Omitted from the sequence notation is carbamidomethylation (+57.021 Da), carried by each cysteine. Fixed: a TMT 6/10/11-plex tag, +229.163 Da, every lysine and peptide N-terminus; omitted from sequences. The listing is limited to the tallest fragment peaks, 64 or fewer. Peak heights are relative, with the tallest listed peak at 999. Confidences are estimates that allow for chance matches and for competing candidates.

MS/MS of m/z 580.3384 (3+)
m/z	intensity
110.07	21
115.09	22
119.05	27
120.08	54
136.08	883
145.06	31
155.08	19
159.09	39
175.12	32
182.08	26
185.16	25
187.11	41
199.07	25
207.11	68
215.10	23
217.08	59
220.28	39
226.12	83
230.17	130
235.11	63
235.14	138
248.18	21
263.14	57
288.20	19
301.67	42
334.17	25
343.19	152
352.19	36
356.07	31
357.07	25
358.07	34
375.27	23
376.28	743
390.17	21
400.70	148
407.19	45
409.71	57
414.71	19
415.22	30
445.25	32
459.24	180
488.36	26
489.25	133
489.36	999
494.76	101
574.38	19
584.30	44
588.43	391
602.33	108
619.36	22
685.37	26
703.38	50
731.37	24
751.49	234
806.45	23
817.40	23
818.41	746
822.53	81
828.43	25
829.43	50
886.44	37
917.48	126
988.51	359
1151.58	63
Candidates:
1) SGDLTDVAYVLK [near certain]
Mods: only the fixed ones | Monoisotopic mass: 1737.9918 Da | Error: +0.9 ppm | Matched intensity: 76% | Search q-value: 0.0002 | Precursor neutral mass: 1737.993 Da | Residues whose order the peaks leave open: S1-D3
Fragment annotation: 136.08 imm(Y); 187.11 internal DV-CO; 199.07 internal TD-H2O; 207.11 internal AY-CO; 215.10 internal DV; 217.08 internal TD; 230.17 cleaved tag; 235.11 internal AY; 235.14 internal YV-CO; 263.14 internal YV; 334.17 internal VAY; 376.28 y_1; 489.25 b_3; 489.36 y_2; 588.43 y_3; 602.33 b_4; 685.37 b_5-H2O; 703.38 b_5; 751.49 y_4; 818.41 b_6; 822.53 y_5; 917.48 b_7; 988.51 b_8; 1151.58 b_9

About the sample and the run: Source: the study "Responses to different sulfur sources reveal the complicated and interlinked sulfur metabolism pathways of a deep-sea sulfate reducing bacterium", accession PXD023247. Sample source (organism): Oceanidesulfovibrio marinus. A sulfate-reducing bacterium isolated from deep-sea cold seep sediment was grown in sulfate-reducing medium with different added sulfur sources (sulfate, thiosulfate, sulfite, sulfide) or incubated in situ at a cold seep versus the laboratory, and its proteome was compared by TMT-labelled quantitative proteomics. The runs are high-pH reverse-phase fractions of a pooled TMT-labelled peptide mixture. Sample details: run type: fraction series; strain: CS1; material: cells. The proteins had been digested by trypsin. The mass spectrometer used was Q Exactive Plus, with HCD as the fragmentation method.